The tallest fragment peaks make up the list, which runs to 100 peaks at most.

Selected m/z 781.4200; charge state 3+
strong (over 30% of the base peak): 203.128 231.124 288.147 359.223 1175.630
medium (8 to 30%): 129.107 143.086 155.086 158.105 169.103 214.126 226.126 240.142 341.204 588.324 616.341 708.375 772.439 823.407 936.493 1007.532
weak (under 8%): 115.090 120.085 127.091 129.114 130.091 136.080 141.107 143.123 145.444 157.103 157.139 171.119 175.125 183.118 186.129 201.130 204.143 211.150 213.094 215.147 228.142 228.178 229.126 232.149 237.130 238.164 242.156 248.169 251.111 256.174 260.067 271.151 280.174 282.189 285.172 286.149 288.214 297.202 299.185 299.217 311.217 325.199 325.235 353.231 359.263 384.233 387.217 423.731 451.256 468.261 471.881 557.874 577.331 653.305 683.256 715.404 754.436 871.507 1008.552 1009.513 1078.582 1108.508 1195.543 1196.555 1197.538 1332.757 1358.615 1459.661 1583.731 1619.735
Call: GTQRLPKMVGVPAALDMMLTGR, tentative, 60%; TVPKTVDNFVALATGEKGFGYK, doubtful, 10%
Different peptides fit this precursor.
Observed mass: 2341.238 Da
What each peak is (top candidate): 129.11 imm R

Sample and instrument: The specimen is from Homo sapiens. The technique used to fragment the peptides was HCD.